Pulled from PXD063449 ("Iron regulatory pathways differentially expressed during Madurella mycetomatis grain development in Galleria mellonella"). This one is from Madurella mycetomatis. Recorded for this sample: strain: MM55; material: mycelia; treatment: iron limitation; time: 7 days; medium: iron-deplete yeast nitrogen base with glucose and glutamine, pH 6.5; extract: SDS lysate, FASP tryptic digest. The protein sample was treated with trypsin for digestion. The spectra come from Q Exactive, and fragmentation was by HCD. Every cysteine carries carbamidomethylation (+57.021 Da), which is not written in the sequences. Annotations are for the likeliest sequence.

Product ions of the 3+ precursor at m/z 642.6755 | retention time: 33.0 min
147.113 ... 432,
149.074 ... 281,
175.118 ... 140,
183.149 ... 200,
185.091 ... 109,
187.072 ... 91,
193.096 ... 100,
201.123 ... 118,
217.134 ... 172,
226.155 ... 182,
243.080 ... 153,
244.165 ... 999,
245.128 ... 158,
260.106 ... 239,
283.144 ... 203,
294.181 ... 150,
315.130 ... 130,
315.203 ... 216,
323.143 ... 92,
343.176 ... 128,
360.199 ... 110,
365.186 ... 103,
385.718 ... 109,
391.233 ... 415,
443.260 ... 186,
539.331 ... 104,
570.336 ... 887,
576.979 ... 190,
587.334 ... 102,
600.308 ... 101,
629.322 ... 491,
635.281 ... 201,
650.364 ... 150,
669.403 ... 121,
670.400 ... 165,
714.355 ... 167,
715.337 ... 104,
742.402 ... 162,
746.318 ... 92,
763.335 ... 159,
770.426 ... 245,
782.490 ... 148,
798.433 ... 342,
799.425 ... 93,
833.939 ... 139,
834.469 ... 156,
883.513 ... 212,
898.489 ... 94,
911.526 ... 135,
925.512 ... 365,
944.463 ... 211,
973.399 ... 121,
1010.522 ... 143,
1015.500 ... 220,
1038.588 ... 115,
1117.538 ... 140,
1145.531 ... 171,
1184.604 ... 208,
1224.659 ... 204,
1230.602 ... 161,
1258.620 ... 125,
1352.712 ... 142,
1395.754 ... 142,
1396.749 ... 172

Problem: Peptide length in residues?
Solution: Length: 18 residues.

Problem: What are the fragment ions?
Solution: 147.113: y1, 244.165: y2, 315.203: y3, 443.260: y4, 629.322: y6, 742.402: y7, 944.463: y9, 1015.500: y10, 260.106: b2, 343.176: b6^2+, 798.433: b7, 911.526: b8, 1184.604: b11, 226.155: y2-H2O, 1224.659: y12-NH3, 243.080: b2-NH3, 883.513: a8, 315.130: GEQ internal

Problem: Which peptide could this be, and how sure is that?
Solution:
* MQTARPIIASDLGEQAPK (99%)

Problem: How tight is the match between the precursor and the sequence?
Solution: The m/z calculates to 642.6753, so the error is +0.3 ppm.

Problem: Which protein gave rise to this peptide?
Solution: High mobility group protein 1 (MMYC01_200647, A0A175WHA6), residues 197 to 214.

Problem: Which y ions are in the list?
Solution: y1, y2, y3, y4, y6, y7, y9 and y10.

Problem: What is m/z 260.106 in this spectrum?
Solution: mz=260.106; ion=b2; description=the first 2 residues (MQ), charge 1+